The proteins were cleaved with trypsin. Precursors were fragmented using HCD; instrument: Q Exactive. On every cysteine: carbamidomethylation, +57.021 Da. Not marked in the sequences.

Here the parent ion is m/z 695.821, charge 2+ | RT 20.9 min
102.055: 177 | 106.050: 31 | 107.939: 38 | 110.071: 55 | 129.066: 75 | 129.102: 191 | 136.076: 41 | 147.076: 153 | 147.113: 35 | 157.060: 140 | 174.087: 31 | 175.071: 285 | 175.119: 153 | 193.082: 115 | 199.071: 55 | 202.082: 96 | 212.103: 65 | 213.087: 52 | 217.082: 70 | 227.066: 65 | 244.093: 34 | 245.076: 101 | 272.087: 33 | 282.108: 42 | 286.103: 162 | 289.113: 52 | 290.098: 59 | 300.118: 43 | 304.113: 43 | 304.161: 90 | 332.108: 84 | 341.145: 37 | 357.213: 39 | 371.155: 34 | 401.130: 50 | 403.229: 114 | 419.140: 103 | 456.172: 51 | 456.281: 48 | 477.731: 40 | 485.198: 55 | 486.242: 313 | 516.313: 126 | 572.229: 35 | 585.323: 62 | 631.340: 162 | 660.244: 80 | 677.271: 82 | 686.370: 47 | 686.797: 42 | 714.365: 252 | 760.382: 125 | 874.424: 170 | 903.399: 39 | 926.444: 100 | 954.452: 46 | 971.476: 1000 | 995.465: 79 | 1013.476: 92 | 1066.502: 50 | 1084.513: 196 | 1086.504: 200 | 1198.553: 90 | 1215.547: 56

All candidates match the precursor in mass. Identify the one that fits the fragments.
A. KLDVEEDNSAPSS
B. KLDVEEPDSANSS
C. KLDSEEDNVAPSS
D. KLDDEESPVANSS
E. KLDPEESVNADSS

Best fit: B
b and y ions matched: 8 for A, 11 for B, 4 for C, 6 for D and 4 for E.

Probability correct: 0.99
Assigned peaks: 106.050 = y1 | 193.082 = y2 | 677.271 = y7 | 357.213 = b3 | 456.281 = b4 | 585.323 = b5 | 714.365 = b6 | 926.444 = b8 | 1013.476 = b9 | 1084.513 = b10 | 1198.553 = b11 | 175.071 = y2-H2O | 289.113 = y3-H2O | 290.098 = y3-NH3 | 660.244 = y7-NH3 | 995.465 = b9-H2O | 1066.502 = b10-H2O | 686.370 = a6 | 282.108 = int(PDS-H2O) | 300.118 = int(PDS) | 371.155 = int(PDSA) | 485.198 = int(PDSAN) | 572.229 = int(PDSANS) | 102.055 = Imm-E